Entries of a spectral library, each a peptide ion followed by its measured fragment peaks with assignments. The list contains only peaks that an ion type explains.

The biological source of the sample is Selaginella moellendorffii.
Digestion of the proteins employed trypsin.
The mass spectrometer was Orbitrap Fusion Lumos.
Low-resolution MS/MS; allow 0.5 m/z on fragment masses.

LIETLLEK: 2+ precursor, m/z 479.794
199.24  14 "a2";
227.23  12 "b2";
356.31  3 "b3";
389.42  2 "y3";
457.52  3 "b4";
470.68  19 "precursor-H2O++";
603.56  10 "y5";
604.56  3 "y5 13C";
714.62  3 "y6-H2O";
732.58  100 "y6";
733.57  34 "y6 13C";
845.68  4 "y7"
Assignment confidence: 99%